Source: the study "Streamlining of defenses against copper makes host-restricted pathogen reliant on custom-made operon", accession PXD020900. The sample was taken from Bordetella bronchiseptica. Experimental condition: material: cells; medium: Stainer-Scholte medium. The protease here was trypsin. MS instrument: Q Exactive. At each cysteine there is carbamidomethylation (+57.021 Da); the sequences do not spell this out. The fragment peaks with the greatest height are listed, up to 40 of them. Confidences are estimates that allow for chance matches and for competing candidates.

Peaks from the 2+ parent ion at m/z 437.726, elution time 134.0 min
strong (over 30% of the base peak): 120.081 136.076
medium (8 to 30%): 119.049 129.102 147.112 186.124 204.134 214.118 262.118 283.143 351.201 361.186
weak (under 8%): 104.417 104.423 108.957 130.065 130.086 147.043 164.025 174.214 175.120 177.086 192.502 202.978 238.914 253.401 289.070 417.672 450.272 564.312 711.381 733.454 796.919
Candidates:
1. YFNVFGK 0.99
PTMs: none; Molecular formula: C44H59N9O10; Calculated mass: 873.4385 Da; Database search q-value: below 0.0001; Residues the ladder does not order: none
Peak labels:
136.076: imm. Y
120.081: imm. F
351.201: y3+
204.134: y2+
283.143: a2+
262.118: internal FN
186.124: y2-H2O+
129.102: y1-H2O+
214.118: internal NV
147.112: y1+
361.186: internal FNV
564.312: y5+
711.381: y6+
130.086: y1-NH3+
450.272: y4+